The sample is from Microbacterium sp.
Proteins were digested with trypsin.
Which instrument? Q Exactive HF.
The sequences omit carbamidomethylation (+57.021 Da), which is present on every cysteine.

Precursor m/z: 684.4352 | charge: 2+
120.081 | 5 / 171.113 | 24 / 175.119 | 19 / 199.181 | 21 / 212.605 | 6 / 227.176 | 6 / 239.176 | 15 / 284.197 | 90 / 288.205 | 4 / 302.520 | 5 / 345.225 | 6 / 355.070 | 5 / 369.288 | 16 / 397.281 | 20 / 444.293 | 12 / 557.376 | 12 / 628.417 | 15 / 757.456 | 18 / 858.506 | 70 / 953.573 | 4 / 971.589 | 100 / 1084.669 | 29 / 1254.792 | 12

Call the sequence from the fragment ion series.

Precursor neutral mass is 1366.856 Da (m/z 684.4352, charge state 2+).

Series: y; read from: C-terminus; start: water plus a proton (19.018):
y1 175.119: +156.101 = R
y2 288.205: +113.086 = L/I
y3 345.225: +57.020 = G
y4 444.293: +99.068 = V
y5 557.376: +113.083 = L/I
y6 628.417: +71.041 = A
y7 757.456: +129.039 = E
y8 858.506: +101.050 = T
y9 971.589: +113.083 = L/I
y10 1084.669: +113.080 = L/I
Intact peptide (MH+) less the final y ion: 283.19 = a gap, not read here

Stepping through the b ions from the N-terminus, beginning from a proton (1.007):
b2 171.113: +170.106 = a gap (could be A + V, or G + L/I, in either order)
b3 284.197: +113.084 = L/I
b4 397.281: +113.084 = L/I

These singly charged ions give only part of the sequence: [170.106]LLLTEALVGLR. I and L are not distinguished.

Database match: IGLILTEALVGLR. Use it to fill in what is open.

- IG: calculated 170.106, observed 170.106
Calculated mass 1366.855 Da; observed 1366.856 Da.

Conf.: 0.99
Labelled peaks:
- 171.113: b2
- 175.119: y1
- 199.181: internal LI-CO
- 227.176: internal LI
- 284.197: b3
- 288.205: y2
- 345.225: y3
- 369.288: a4
- 397.281: b4
- 444.293: y4
- 557.376: y5
- 628.417: y6
- 757.456: y7
- 858.506: y8
- 953.573: y9-H2O
- 971.589: y9
- 1084.669: y10